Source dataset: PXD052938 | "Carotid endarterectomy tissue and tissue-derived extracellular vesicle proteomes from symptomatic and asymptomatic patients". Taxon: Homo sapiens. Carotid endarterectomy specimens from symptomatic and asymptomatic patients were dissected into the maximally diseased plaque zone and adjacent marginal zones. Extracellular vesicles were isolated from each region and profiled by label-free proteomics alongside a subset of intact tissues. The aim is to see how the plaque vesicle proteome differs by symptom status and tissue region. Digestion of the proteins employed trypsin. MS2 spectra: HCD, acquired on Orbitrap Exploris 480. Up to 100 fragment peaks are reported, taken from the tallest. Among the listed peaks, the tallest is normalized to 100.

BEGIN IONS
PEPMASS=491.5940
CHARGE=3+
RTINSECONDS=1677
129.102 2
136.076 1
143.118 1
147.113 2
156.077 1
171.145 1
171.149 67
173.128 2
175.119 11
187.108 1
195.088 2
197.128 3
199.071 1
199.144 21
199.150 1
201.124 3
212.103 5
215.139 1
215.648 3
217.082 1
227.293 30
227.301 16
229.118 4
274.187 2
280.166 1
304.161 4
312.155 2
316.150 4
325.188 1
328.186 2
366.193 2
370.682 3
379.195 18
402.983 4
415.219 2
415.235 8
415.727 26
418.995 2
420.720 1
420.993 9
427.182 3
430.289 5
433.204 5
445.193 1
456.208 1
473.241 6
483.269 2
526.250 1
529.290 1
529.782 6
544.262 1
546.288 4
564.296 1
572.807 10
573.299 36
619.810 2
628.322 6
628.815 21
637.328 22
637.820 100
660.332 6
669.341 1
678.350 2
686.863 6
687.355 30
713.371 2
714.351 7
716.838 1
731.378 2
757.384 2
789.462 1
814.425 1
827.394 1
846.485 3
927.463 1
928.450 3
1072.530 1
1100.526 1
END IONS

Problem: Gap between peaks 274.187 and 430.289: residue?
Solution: Delta = 156.102; match: arginine (R) (residue mass 156.101).

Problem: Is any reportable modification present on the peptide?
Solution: Yes. Present: deamidation on Q9.

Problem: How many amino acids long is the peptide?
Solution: Its length is 13 residues.

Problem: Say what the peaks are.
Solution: 175.119 y1 +R, 274.187 y2 +V, 430.289 y3 +R, 215.648 y3^2, 731.378 y6 +GQ[Deamidated]D, 366.193 y6^2, 415.727 y7^2 +V, 473.241 y8^2 +D, 529.782 y9^2 +L, 573.299 y10^2 +S, 637.820 y11^2 +E, 687.355 y12^2 +V, 199.144 b2 +VV, 328.186 b3 +E, 415.219 b4 +S, 713.371 y6-18, 714.351 y6-17, 927.463 y8-18, 564.296 y10-18^2, 628.815 y11-18^2, 678.350 y12-18^2, 171.149 a2, 173.128 internal SL-28, 199.071 internal ES-18, 201.124 internal SL, 217.082 internal ES, 229.118 internal VE, 316.150 internal VES, 445.193 internal ESLD

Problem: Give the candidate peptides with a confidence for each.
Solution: VVESLDVGQ[Deamidated]DRVR
ID confidence: probable, 90%

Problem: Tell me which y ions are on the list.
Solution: y1, y2, y3, y6, y7, y8, y9, y10, y11 and y12.

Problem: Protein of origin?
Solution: Collagen alpha-3(VI) chain (COL6A3, P12111), residues 1054 to 1066.

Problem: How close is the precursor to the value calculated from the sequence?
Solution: Calculated m/z: 491.5950; error: -2.0 ppm.